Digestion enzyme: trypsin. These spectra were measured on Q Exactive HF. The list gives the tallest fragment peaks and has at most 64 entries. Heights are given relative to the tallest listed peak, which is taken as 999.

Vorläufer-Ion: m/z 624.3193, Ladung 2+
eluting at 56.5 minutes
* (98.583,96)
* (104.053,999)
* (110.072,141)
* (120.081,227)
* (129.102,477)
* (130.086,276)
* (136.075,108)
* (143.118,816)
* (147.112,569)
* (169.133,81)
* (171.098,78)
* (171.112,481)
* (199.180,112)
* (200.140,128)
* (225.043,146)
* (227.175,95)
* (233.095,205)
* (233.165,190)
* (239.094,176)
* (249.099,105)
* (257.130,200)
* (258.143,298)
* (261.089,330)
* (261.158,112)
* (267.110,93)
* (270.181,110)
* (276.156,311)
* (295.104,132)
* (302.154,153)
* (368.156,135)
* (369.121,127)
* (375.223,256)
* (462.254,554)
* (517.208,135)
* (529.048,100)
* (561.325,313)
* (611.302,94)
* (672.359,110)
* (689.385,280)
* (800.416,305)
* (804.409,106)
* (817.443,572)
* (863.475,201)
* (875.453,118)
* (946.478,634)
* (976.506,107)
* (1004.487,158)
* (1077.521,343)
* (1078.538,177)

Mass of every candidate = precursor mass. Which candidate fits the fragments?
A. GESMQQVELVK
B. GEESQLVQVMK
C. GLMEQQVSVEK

C
b and y ions that find a matching peak: 1 for A, 1 for B and 11 for C.

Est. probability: 99%
Assigned peaks: {"imm(M)": 104.053, "y1-H2O": 129.102, "y1-NH3": 130.086, "a2": 143.118, "y1": 147.112, "b2": 171.112, "internal ME-CO": 233.095, "y2-H2O": 258.143, "internal ME": 261.089, "y2": 276.156, "b3": 302.154, "y3": 375.223, "y4": 462.254, "internal MEQQ": 517.208, "y5": 561.325, "y6-NH3": 672.359, "y6": 689.385, "y7-NH3": 800.416, "y7": 817.443, "y8": 946.478, "y9": 1077.521}